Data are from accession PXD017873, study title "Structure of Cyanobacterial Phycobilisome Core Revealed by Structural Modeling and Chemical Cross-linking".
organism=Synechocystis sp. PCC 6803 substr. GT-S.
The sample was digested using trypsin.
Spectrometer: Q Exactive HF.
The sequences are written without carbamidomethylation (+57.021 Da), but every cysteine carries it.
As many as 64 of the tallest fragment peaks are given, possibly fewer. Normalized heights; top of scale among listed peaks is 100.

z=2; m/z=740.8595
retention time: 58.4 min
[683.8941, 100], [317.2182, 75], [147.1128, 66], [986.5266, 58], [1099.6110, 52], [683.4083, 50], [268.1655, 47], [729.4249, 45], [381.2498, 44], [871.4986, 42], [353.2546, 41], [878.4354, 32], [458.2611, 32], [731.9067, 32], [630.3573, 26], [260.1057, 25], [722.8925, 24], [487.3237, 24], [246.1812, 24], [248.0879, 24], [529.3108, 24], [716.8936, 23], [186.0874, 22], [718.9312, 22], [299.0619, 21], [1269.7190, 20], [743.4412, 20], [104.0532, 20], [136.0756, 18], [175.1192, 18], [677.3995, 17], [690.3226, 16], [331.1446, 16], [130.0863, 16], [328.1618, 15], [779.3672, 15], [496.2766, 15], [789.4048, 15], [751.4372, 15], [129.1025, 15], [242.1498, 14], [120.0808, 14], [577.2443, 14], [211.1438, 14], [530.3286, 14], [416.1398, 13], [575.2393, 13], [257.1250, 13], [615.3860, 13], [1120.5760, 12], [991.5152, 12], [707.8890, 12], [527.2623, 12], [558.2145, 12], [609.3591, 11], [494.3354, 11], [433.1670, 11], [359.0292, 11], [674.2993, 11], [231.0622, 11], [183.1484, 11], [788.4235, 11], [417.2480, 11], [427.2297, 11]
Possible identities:
  GAMAYTIVVAANAND (confidence 0.90)
Chemical formula: C63H101N17O22S; Calculated monoisotopic mass: 1479.7028 Da; Observed mass: 1479.704 Da; Cleavage: one end was not made by the enzyme
Interpreted peaks: immonium M 104.0532 | immonium Y 136.0756 | y2-NH3 231.0622 | y2 248.0879 | b3 260.1057 | b4 331.1446 | y4-NH3 416.1398 | y4 433.1670 | y6-NH3 558.2145 | y6 575.2393 | b6-H2O 577.2443 | y7 674.2993 | b7-H2O 690.3226 | b8-H2O 789.4048